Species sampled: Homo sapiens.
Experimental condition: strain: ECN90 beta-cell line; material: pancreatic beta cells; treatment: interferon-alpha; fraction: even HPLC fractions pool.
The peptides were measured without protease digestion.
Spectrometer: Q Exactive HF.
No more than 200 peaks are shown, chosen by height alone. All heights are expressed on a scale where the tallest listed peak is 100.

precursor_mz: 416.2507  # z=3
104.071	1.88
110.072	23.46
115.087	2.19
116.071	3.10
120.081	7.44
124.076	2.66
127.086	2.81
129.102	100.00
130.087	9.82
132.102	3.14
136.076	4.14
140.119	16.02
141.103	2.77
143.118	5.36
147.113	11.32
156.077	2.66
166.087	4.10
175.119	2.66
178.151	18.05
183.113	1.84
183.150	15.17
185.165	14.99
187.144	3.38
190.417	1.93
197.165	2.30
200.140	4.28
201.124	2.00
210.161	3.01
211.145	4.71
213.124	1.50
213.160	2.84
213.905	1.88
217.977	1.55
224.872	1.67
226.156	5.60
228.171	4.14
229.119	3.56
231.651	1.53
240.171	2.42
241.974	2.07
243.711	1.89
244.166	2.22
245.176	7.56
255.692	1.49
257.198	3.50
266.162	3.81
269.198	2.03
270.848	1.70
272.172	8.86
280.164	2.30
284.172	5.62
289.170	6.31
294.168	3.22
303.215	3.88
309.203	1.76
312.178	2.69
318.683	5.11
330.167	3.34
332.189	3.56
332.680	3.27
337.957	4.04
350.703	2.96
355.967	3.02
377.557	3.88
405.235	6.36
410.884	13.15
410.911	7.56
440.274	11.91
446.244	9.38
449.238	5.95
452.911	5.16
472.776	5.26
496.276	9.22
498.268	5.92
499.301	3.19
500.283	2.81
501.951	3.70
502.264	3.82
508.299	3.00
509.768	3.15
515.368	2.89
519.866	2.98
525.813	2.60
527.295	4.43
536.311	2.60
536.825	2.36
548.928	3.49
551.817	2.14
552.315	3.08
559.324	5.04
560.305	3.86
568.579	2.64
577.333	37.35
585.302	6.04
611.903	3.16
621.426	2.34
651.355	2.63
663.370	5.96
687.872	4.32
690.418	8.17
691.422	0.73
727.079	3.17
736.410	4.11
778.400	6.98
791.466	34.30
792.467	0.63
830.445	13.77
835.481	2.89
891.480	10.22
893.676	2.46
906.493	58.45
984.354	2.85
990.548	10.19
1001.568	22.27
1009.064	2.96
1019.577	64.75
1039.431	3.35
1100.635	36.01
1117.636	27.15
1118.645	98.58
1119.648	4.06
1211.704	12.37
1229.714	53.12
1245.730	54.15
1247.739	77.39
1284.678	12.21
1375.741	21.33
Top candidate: KVIDTLHRHK
Est. probability: 99%
Elemental formula: C55H95N19O14 | Precursor mass error: -0.3 ppm | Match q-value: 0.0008 | From protein: Damage-control phosphatase ARMT1 (ARMT1, Q9H993) | Location: 31-40 | Organism: Homo sapiens | Neutral mass: 1245.730 Da
Peak assignments: 110.072: immonium H, 129.102: y1-H2O, 130.087: y1-NH3, 147.113: y1, 210.161: b2-H2O, 211.145: b2-NH3, 228.171: b2, 266.162: y2-H2O, 284.172: y2, 289.170: y4++, 330.167: internal IDT, 440.274: y3, 508.299: internal TLHR, 559.324: y4-H2O, 560.305: y4-NH3, 577.333: y4, 690.418: y5, 691.422: y5 iso1, 791.466: y6, 792.467: y6 iso1, 906.493: y7, 1001.568: y8-H2O, 1019.577: y8, 1100.635: b9, 1118.645: y9, 1119.648: y9 iso1